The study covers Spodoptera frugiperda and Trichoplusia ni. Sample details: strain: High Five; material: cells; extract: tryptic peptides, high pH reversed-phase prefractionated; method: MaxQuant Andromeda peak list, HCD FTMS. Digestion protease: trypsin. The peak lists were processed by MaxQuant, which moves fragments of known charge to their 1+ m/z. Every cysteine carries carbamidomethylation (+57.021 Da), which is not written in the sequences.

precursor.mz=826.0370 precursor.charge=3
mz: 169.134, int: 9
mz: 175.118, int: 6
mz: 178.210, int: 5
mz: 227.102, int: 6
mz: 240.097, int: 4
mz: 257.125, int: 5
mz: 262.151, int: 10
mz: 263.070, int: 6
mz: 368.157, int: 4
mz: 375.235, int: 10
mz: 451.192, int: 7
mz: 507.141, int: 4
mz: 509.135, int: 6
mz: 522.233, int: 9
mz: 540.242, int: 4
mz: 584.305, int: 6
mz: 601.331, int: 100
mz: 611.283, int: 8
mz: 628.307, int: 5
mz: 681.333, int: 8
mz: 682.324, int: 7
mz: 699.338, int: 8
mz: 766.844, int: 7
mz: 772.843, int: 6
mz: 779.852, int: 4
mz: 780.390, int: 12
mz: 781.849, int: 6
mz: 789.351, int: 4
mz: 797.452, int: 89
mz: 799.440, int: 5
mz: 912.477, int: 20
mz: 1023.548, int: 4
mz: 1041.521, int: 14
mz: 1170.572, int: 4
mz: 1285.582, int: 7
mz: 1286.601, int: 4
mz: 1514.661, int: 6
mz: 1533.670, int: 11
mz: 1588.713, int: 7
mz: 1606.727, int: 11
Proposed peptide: QQQTAAAVMDM[Oxidation]DEEDPVPEISR (confidence 50%); alternatively QQQTAAAVM[Oxidation]DMDEEDPVPEISR (confidence 50%)
Same sequence; the site is what is uncertain.
Precursor neutral mass: 2475.089 Da
Peak labels (top candidate): 175.118 (y(1)), 262.151 (y(2)), 375.235 (y(3)), 601.331 (y(5)), 797.452 (y(7)), 912.477 (y(8)), 1041.521 (y(9)), 1170.572 (y(10)), 1285.582 (y(11)), 257.125 (b(2)), 628.307 (b(6)), 699.338 (b(7)), 584.305 (y(5)-NH3), 240.097 (b(2)-NH3), 368.157 (b(3)-NH3), 540.242 (b(5)-NH3), 611.283 (b(6)-NH3), 681.333 (b(7)-H2O), 227.102 (int(PE)), 263.070 (int(DM[Oxidation])), 507.141 (int(DM[Oxidation]DE)), 509.135 (int(MDM[Oxidation]D))